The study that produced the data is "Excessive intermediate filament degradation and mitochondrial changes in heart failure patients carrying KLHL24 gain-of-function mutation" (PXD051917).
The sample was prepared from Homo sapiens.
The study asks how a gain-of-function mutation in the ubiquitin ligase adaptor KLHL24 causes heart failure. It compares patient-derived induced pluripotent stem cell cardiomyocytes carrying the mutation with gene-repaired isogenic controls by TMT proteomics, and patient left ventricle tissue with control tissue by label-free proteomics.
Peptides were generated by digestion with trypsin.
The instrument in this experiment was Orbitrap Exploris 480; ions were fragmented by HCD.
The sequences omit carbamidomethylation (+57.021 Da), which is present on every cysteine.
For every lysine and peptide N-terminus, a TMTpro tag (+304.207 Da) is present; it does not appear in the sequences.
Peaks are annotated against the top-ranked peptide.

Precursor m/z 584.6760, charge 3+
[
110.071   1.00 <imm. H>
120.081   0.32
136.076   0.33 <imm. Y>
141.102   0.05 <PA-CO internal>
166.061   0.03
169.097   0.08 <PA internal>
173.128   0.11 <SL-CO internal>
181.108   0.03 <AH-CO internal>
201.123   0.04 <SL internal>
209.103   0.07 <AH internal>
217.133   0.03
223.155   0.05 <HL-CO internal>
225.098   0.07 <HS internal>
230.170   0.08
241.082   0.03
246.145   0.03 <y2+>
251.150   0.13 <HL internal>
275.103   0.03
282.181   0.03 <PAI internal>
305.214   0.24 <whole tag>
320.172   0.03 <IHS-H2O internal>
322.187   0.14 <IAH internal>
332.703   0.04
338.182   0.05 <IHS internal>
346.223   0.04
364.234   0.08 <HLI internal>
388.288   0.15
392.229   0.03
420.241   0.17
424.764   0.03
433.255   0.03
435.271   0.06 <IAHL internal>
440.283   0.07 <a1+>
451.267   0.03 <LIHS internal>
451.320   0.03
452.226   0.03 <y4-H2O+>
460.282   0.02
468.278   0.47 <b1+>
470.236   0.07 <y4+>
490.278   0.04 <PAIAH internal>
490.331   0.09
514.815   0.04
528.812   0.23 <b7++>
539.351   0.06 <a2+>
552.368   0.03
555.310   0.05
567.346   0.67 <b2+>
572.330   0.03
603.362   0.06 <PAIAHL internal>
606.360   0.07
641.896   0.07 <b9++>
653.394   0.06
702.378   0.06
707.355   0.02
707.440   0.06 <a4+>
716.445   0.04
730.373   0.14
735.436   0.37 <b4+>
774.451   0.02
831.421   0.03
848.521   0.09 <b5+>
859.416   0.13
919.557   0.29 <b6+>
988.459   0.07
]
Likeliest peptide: YVPAIAHLIHSLN - high, 99%
Modified residues: only the fixed ones; Formula: C76[13C]7H131N19[15N]2O20; Error: +0.4 ppm; Backbone bonds with an ion: 8 of 12; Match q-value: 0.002; Neutral mass: 1751.006 Da